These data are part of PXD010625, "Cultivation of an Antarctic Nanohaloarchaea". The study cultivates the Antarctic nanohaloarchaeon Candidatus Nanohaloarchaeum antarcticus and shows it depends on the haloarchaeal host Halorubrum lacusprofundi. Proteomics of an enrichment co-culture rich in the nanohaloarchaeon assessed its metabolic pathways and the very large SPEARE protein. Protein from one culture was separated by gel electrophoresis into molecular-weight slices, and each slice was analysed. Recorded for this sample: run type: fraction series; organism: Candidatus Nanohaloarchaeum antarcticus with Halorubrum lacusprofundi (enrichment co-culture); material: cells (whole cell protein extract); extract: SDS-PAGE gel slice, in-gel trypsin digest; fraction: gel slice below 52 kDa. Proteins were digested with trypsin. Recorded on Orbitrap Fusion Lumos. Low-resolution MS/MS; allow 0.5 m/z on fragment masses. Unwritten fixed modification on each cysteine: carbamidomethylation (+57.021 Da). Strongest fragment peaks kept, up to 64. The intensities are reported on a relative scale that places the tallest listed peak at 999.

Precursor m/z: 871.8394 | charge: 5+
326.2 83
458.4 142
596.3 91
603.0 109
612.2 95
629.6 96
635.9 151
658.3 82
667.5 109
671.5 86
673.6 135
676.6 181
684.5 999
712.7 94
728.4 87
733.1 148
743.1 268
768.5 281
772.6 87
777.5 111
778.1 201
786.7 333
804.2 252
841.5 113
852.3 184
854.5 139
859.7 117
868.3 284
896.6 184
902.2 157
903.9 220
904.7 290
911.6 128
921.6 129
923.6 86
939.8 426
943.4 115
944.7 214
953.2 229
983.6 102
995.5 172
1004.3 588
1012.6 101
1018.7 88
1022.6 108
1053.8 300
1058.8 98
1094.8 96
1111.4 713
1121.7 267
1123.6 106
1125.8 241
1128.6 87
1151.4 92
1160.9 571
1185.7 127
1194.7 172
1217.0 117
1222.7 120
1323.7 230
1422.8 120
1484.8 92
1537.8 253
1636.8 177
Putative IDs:
* PLDPDRVQTVTFDSYSTLVDVEAAEAALAERVPDPEPVSR	99%
PTMs: none | Theoretical neutral mass: 4354.1605 Da | Mass error: +0.0 ppm | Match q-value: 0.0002 | Precursor neutral mass: 4354.161 Da | Residues the ladder does not order: P1-D3, P4-Q8, F12-D13, Y15-S16, T17-L18, A23-E25, L28-R31, P33-D34, P35-E36, P37-R40
Marked peaks:
326.2 83 b3+
458.4 142 y4+
596.3 91 n/a
603.0 109 n/a
612.2 95 b11++
629.6 96 n/a
635.9 151 n/a
658.3 82 n/a
667.5 109 n/a
671.5 86 n/a
673.6 135 n/a
676.6 181 n/a
684.5 999 y6+
712.7 94 n/a
728.4 87 n/a
733.1 148 y13++
743.1 268 b13++
768.5 281 n/a
772.6 87 n/a
777.5 111 n/a
778.1 201 n/a
786.7 333 b14++
804.2 252 y15++
841.5 113 n/a
852.3 184 n/a
854.5 139 n/a
859.7 117 n/a
868.3 284 n/a
896.6 184 y8+
902.2 157 n/a
903.9 220 n/a
904.7 290 n/a
911.6 128 b16++
921.6 129 b8+
923.6 86 n/a
939.8 426 y18++
943.4 115 n/a
944.7 214 n/a
953.2 229 n/a
983.6 102 n/a
995.5 172 y9+
1004.3 588 y19++
1012.6 101 n/a
1018.7 88 b18++
1022.6 108 b9+
1053.8 300 y20++
1058.8 98 n/a
1094.8 96 n/a
1111.4 713 y21++
1121.7 267 b10+
1123.6 106 n/a
1125.8 241 b20++
1128.6 87 n/a
1151.4 92 n/a
1160.9 571 y22++
1185.7 127 n/a
1194.7 172 n/a
1217.0 117 n/a
1222.7 120 b11+
1323.7 230 n/a
1422.8 120 n/a
1484.8 92 b13+
1537.8 253 n/a
1636.8 177 n/a